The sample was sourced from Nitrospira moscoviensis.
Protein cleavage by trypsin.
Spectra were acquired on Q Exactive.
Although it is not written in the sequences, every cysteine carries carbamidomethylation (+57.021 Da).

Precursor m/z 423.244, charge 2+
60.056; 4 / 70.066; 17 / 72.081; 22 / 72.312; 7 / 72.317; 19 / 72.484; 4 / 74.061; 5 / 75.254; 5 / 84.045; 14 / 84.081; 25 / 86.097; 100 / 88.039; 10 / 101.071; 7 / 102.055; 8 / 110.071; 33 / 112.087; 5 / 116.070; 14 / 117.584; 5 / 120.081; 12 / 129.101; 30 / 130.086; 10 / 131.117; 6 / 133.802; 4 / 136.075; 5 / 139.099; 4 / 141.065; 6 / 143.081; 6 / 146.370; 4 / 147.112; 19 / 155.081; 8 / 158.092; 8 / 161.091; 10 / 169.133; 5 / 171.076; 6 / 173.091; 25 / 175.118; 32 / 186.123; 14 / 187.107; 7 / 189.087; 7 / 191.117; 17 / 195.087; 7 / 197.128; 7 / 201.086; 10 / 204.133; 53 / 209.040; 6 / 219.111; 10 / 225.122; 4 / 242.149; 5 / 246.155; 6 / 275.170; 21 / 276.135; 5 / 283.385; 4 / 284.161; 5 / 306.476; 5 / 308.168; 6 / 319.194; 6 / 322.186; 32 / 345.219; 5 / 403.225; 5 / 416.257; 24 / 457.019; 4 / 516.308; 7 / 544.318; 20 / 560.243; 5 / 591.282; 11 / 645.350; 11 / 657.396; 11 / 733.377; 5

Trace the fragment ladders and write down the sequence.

With a charge of 2+, the precursor at m/z 423.244 amounts to 844.473 Da as a neutral molecule.

y ions: C-terminus first, starting mass water plus a proton (19.018):
y1 175.118: +156.100 = R
y2 246.155: +71.037 = A
y3 345.219: +99.064 = V
y4 416.257: +71.038 = A
y5 544.318: +128.061 = Q
y6 657.396: +113.078 = L/I
Remaining mass between the last y ion and MH+: 188.08 = a gap that may be S + T (this step gives no order)

The steps fix (188.08 Da)LQAVAR, where a mass stands for residues that they leave open. Mass does not tell L from I, so L stands for either.

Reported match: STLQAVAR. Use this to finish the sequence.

188.08 Da is ST, whose residues add up to 188.080.
Total: 844.477 Da calculated, 844.473 Da from the precursor.

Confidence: 0.99
Peaks accounted for: 86.097 [immonium L/I] | 175.118 [y1] | 416.257 [y4] | 72.081 [immonium V] | 544.318 [y5] | 84.045 [immonium Q-NH3] | 657.396 [y6] | 161.091 [a2] | 158.092 [y1-NH3] | 189.087 [b2] | 101.071 [immonium Q] | 171.076 [b2-H2O] | 246.155 [y2] | 242.149 [internal-AVA] | 74.061 [immonium T] | 112.087 [immonium R-NH3] | 345.219 [y3] | 284.161 [b3-H2O]